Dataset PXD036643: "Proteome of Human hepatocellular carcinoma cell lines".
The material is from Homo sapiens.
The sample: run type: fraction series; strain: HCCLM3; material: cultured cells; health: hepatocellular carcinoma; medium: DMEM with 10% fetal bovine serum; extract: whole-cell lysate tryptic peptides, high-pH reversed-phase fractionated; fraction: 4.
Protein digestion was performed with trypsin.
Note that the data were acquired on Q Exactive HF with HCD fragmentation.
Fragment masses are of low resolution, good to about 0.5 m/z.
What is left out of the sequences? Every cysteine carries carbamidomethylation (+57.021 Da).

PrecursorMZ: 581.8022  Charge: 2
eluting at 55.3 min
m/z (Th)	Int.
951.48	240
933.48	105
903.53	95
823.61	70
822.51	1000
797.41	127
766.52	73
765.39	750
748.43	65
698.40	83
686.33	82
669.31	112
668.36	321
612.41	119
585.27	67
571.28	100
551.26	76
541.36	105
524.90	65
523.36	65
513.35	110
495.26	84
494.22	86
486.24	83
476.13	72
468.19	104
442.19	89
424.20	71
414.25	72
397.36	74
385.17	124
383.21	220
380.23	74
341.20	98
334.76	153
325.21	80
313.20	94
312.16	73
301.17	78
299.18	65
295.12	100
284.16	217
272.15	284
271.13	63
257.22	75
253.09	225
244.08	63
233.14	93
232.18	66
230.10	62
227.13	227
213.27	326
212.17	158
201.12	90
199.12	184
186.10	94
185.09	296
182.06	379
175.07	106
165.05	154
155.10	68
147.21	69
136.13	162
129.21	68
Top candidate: GGPEGPPWLPR
Probability: 99%
Not ruled out: -
Monoisotopic mass: 1161.5931 Da
Share of listed intensity explained: 46%
Precursor neutral mass: 1161.590 Da
Residues the ladder does not order: none
Labelled peaks:
175.07	y1
272.15	y2
385.17	y3
571.28	y4
668.36	y5
334.76	y5²⁺
765.39	y6
383.21	y6²⁺
822.51	y7
951.48	y8
524.90	y9²⁺
212.17	b3
341.20	b4
748.43	y6-NH3
933.48	y8-H2O
380.23	b5-H2O
313.20	a4
669.31	y5+i
766.52	y6+i
823.61	y7+i